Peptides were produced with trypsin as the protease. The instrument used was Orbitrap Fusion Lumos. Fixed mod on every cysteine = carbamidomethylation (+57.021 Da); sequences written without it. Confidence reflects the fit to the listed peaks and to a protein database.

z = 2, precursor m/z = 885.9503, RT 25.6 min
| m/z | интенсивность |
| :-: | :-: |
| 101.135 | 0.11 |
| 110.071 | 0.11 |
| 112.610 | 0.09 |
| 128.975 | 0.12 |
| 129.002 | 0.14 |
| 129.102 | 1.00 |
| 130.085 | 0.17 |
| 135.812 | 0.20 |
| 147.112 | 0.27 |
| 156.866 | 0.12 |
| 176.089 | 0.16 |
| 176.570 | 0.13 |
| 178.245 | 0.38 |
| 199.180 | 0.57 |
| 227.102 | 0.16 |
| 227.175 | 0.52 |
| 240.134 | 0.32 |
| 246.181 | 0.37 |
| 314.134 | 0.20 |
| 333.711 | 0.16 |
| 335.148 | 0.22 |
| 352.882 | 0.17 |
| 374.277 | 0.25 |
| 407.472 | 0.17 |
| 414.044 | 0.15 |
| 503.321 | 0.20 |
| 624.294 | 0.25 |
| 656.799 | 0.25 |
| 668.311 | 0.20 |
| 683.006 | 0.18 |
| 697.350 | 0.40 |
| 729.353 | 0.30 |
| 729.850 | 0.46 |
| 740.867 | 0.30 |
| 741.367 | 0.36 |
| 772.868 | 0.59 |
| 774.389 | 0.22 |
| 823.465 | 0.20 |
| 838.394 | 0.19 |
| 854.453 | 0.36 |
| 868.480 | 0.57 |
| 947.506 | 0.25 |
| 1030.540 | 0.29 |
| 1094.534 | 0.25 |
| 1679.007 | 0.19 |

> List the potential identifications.
ILSPEHM(+15.99)LDSEEKVK (prob. 99%)

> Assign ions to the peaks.
129.102 (y(1)-H2O); 772.868 (y(13)++); 199.180 (a(2)); 227.175 (b(2)); 729.850 (y(12)++ isotope); 697.350 (y(12)-CH4SO++); 246.181 (y(2)); 741.367 (y(13)-CH4SO++ isotope); 729.353 (y(12)++); 740.867 (y(13)-CH4SO++); 1030.540 (y(9)-CH4SO); 147.112 (y(1)); 374.277 (y(3)); 947.506 (y(8)); 1094.534 (y(9)); 503.321 (y(4)); 314.134 (internal SPE); 130.085 (y(1)-NH3); 110.071 (imm H)

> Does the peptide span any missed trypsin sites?
The enzyme failed to cut after K13, giving a count of 1.

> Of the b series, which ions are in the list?
b2.